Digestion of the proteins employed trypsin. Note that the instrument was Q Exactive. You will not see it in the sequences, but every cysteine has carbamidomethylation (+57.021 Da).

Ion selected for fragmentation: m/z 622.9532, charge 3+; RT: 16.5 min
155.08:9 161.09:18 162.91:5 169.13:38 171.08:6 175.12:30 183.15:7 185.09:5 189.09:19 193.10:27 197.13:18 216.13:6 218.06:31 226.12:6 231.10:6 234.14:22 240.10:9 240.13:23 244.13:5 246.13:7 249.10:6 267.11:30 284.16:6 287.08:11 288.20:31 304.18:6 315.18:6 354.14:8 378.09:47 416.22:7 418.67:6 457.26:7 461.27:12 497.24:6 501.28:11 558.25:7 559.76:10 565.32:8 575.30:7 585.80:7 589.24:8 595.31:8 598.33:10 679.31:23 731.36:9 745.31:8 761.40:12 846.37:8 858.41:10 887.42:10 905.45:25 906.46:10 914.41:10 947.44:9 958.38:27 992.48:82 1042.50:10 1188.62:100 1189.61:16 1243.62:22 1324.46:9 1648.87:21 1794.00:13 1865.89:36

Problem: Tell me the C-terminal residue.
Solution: Lysine (K)

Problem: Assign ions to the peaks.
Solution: {"y4+": 461.27, "y5+": 598.33, "y6+": 761.40, "y8+": 905.45, "y9+": 992.48, "y11+": 1188.62, "y13++": 731.36, "b2+": 189.09, "y8-H2O+": 887.42, "y11-H2O++": 585.80, "b2-H2O+": 171.08, "a2+": 161.09, "internal-VSG-H2O": 226.12, "internal-VSG": 244.13, "internal-PVS": 284.16, "internal-CGC": 378.09}

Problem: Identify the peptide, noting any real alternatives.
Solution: TSCGCLPVSGSYHGEKK [confident, 99%]

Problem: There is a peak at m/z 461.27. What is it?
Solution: That's y4+ at m/z 461.27, in other words the last 4 residues (GEKK), charge 1+.

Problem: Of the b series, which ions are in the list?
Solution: b2.

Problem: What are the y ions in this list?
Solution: y4, y5, y6, y8, y9, y11 and y13.